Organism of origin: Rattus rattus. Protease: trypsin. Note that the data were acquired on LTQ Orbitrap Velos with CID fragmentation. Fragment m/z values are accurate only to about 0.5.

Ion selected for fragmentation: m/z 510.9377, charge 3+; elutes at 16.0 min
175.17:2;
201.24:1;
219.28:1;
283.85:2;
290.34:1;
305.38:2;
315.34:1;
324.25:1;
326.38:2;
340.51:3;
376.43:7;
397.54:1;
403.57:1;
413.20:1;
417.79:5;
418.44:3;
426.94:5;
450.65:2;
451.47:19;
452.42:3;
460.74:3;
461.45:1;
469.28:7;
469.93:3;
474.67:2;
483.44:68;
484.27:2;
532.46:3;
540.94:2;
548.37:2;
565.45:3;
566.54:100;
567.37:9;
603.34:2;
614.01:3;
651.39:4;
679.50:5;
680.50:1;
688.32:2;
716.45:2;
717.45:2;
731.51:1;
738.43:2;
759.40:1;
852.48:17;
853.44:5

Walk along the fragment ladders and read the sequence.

With a charge of 3+, the precursor at m/z 510.9377 amounts to 1529.791 Da as a neutral molecule.

Beginning at water plus a proton (19.018), read the y ions from the C-terminus:
y1 451.47: +432.45 = K(+304.21)
y2 566.54: +115.07 = D
y3 679.50: +112.96 = L/I
What remains between the final y ion and the whole peptide (MH+)? 851.30 = a gap (could be D + K(+304.21), after taking off the terminal +304.21, in either order)

From the N-terminus, the b series, with one proton (1.007) as its origin:
b1 376.43: +375.42 = A with the terminal +304.21
b3 651.39: +274.96 = a gap (could be C(+57.02) + D, or F + Q, or M(+15.99) + Q, in either order)
b4 738.43: +87.04 = S
b5 852.48: +114.05 = N
(MH+ - H2O) less the final b ion: 660.31 = an unresolved gap

From these steps alone: [iTRAQ8plex]-A[274.96 Da]SNLDK[iTRAQ8plex]. Mass does not tell L from I, so L stands for either.

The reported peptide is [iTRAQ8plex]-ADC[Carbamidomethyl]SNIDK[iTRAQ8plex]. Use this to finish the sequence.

- DC[Carbamidomethyl]: calculated 275.058, observed 274.96
Calculated mass 1529.797 Da; observed 1529.791 Da.

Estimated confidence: 99%
Peak labels: 340.51 is y3++ | 376.43 is b1 | 417.79 is b5-H2O++ | 426.94 is b5++ | 451.47 is y1 | 452.42 is y1 isotope | 483.44 is b6++ | 540.94 is b7++ | 566.54 is y2 | 567.37 is y2 isotope | 651.39 is b3 | 679.50 is y3 | 680.50 is y3 isotope | 738.43 is b4 | 852.48 is b5 | 853.44 is b5 isotope